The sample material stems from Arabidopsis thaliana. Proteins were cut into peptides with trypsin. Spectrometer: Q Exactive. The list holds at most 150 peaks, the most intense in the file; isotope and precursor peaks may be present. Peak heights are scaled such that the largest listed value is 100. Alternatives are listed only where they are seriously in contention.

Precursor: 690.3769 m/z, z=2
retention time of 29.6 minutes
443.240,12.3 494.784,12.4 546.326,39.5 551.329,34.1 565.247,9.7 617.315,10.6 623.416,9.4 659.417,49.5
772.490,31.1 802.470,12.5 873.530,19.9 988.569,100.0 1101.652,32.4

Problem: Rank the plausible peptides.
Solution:
#1 YDLN[Deamidated]TIISSKPK [99%]

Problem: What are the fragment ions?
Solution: y9²⁺ (494.784) | y5 (546.326) | y10²⁺ (551.329) | b11²⁺ (617.315) | y6 (659.417) | y7 (772.490) | y8 (873.530) | y9 (988.569) | y10 (1101.652)

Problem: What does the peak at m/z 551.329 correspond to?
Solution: The signal at m/z 551.329 is annotated y10²⁺: the last 10 residues (LNTIISSKPK), charge 2+.